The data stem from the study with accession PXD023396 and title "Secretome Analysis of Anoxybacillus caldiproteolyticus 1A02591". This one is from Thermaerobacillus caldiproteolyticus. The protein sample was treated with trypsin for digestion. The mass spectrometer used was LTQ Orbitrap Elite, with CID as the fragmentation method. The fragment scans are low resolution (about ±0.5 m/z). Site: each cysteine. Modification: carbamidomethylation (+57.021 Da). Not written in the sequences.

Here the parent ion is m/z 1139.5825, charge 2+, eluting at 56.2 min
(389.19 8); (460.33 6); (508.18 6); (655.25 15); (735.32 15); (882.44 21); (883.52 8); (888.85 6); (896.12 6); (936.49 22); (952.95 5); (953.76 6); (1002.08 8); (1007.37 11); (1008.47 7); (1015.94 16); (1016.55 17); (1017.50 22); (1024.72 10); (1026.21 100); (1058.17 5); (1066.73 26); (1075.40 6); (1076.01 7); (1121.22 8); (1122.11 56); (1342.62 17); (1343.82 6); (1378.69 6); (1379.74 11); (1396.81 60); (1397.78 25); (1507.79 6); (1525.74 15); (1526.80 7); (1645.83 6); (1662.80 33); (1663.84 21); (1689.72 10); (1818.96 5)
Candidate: VQPYKHEPFTDFTVEANKK, very high
PTMs: none | Calculated mass: 2277.1430 Da | Error: +3.3 ppm | Intensity explained: 70% | Taxon: Thermaerobacillus caldiproteolyticus | Neutral mass: 2277.150 Da
Annotated peaks: 1026.21: y17^2+, 1396.81: y12, 1662.80: y14, 1066.73: b18^2+, 1397.78: y12 iso1, 1017.50: y17-H2O^2+ or y17-NH3^2+, 936.49: y8, 1663.84: y14 iso1, 882.44: b7, 1342.62: b11, 735.32: b6-H2O, 1525.74: y13, 1379.74: y12-NH3, 1689.72: b14, 389.19: y3, 883.52: b7 iso1, 1526.80: y13 iso1, 1343.82: b11 iso1, 896.12: y15^2+, 1645.83: y14-NH3, 1507.79: y13-H2O, 1378.69: y12-H2O, 1818.96: b15